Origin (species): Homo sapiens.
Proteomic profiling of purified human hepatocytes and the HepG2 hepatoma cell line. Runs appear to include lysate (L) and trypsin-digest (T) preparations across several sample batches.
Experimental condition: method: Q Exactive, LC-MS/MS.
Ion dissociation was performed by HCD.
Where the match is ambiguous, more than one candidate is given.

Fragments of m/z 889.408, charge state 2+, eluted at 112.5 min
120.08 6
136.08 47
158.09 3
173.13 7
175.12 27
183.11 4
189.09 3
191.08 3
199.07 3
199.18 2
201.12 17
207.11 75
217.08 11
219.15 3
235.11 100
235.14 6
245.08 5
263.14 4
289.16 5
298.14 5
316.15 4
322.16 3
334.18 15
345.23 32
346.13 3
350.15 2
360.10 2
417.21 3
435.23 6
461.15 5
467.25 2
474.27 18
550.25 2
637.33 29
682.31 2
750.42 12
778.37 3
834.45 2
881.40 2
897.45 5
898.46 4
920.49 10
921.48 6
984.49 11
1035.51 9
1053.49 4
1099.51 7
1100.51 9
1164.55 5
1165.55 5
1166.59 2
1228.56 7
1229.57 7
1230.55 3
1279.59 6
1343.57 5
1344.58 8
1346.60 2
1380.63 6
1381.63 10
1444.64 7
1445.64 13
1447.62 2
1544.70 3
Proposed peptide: AYVTDEDSM(+15.99)IYEGIR, almost certain
Mods: oxidation on M9 | Calculated mass: 1776.7876 Da | Intensity explained: 86% | Bond coverage: 12 of 14 | Taxon: Homo sapiens | Stretches of unproven order: A1-Y2, G13-I14
Ion assignments:
120.08 6 ?
136.08 47 immonium Y
158.09 3 y1-17
173.13 7 internal VT-28
175.12 27 y1
183.11 4 internal VT-18
189.09 3 internal TD-28
191.08 3 ?
199.07 3 internal TD-18
199.18 2 ?
201.12 17 internal VT
207.11 75 a2
217.08 11 internal TD
219.15 3 ?
235.11 100 b2
235.14 6 ?
245.08 5 internal DE
263.14 4 internal YV
289.16 5 ?
298.14 5 internal VTD-18
316.15 4 internal VTD
322.16 3 ?
334.18 15 b3
345.23 32 y3
346.13 3 internal TDE
350.15 2 ?
360.10 2 internal DED
417.21 3 b4-18
435.23 6 b4
461.15 5 internal TDED
467.25 2 ?
474.27 18 y4
550.25 2 b5
637.33 29 y5
682.31 2 ?
750.42 12 y6
778.37 3 ?
834.45 2 ?
881.40 2 ?
897.45 5 y7
898.46 4 ?
920.49 10 y8-64
921.48 6 ?
984.49 11 y8
1035.51 9 y9-64
1053.49 4 ?
1099.51 7 y9
1100.51 9 y9+i
1164.55 5 ?
1165.55 5 ?
1166.59 2 ?
1228.56 7 y10
1229.57 7 y10+i
1230.55 3 ?
1279.59 6 y11-64
1343.57 5 y11
1344.58 8 y11+i
1346.60 2 ?
1380.63 6 y12-64
1381.63 10 y12-64+i
1444.64 7 y12
1445.64 13 ?
1447.62 2 ?
1544.70 3 ?